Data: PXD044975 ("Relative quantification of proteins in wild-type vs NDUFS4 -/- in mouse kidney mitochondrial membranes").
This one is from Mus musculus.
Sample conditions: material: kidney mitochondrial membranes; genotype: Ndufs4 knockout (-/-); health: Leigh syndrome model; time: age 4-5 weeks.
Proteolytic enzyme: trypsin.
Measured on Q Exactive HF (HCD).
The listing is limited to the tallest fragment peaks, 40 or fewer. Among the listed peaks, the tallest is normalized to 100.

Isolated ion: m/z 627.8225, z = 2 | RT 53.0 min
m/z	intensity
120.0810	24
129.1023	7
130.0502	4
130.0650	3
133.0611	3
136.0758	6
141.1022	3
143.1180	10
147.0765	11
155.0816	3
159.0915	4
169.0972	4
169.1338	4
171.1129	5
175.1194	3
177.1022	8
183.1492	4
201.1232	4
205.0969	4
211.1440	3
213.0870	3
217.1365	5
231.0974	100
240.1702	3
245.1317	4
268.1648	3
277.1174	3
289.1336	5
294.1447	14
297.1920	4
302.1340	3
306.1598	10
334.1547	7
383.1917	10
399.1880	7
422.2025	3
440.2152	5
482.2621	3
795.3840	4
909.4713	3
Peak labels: 231.0974 = y2+, 302.1340 = y3+, 399.1880 = y4+, 205.0969 = b2+, 213.0870 = y2-H2O+, 177.1022 = a2+, 141.1022 = internal PA-CO, 143.1180 = internal IG-CO, 155.0816 = internal GP, 169.0972 = internal PA, 171.1129 = internal IG, 268.1648 = internal IGP, 383.1917 = internal PGID, 482.2621 = internal PGIDV, 120.0810 = Imm-F
Suggested sequence: GFIGPGIDVPAPD (low, 60%)
Measured neutral mass: 1253.630 Da